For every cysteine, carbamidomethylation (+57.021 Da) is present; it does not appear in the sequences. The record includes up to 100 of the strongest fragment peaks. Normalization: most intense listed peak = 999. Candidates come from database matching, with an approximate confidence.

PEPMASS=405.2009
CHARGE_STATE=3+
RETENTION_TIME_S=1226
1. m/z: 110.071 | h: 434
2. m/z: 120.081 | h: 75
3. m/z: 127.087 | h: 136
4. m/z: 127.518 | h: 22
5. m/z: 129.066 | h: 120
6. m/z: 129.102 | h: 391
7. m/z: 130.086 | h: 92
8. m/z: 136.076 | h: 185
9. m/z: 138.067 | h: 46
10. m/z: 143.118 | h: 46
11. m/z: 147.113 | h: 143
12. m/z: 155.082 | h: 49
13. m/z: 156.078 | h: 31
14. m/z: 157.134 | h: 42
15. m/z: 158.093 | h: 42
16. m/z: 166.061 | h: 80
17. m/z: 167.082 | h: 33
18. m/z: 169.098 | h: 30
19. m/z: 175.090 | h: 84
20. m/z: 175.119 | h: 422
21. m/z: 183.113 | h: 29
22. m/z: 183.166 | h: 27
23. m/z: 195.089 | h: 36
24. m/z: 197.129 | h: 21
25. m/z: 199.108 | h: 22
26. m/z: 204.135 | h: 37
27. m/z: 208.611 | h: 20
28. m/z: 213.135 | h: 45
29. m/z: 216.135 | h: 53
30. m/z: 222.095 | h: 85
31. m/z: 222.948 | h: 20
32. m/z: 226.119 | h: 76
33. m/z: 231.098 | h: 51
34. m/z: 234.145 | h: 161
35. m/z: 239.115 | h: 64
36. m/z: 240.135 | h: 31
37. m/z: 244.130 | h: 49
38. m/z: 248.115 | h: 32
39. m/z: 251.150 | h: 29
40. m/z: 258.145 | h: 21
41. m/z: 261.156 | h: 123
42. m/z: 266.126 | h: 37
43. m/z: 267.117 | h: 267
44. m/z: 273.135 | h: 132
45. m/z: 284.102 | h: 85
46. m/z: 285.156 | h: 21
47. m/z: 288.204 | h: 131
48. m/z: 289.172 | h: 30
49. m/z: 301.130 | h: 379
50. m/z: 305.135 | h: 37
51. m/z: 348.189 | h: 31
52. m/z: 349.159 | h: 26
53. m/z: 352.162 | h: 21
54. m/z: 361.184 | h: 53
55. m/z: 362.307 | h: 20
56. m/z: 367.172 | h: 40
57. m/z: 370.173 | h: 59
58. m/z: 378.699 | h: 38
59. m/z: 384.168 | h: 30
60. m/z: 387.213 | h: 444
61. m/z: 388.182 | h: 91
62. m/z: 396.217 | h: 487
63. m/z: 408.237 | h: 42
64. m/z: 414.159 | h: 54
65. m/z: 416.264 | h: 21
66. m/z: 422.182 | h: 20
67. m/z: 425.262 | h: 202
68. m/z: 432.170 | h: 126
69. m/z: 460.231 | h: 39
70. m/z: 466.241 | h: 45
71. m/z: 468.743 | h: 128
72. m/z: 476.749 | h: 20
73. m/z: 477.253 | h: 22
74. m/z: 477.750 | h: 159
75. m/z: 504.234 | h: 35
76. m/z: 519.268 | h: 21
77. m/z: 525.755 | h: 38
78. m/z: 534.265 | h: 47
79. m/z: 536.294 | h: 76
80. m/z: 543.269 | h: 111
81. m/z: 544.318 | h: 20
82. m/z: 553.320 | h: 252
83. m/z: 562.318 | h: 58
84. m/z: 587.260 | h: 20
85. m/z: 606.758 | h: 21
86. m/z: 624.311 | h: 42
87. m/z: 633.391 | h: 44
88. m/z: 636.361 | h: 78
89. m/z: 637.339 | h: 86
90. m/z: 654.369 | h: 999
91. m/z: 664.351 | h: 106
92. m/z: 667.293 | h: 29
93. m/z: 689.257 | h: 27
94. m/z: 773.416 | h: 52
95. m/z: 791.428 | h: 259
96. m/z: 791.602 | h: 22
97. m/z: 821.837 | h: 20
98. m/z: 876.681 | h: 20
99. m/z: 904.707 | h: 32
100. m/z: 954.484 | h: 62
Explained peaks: y1 +R at 175.119; y2 +L at 288.204; y3 +H at 425.262; y3²⁺ at 213.135; y4 +Q at 553.320; y5 +T at 654.369; y6 +H at 791.428; y6²⁺ at 396.217; y7 +Y at 954.484; y7²⁺ at 477.750; y8²⁺ +M at 543.269; b2 +GA at 129.066; y1-NH3 at 158.093; y3-NH3 at 408.237; y4-NH3 at 536.294; y5-H2O at 636.361; y5-NH3 at 637.339; y6-H2O at 773.416; y6-H2O²⁺ at 387.213; y7-H2O²⁺ at 468.743; y8-H2O²⁺ at 534.265; HT internal at 239.115; HL internal at 251.150; QH internal at 266.126; YH-CO internal at 273.135; YH internal at 301.130; HTQ-H2O internal at 349.159; HTQ internal at 367.172; MYH internal at 432.170; HTQH internal at 504.234; immonium H at 110.071; immonium Y at 136.076
Putative peptide: GAMYHTQHLR
Estimated confidence: 99%
Modifications: none; Elemental formula: C52H80N18O14S; Monoisotopic mass: 1212.5822 Da; Explained intensity: 61%

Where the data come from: Sample species: Homo sapiens. Conditions of this sample: clinical group: histologically normal; time: adult; material: urinary bladder; extract: basic reversed-phase peptide fractionation; method: basic reversed-phase fractionation, LTQ Orbitrap Elite; fraction: 02. Fragmentation type: HCD.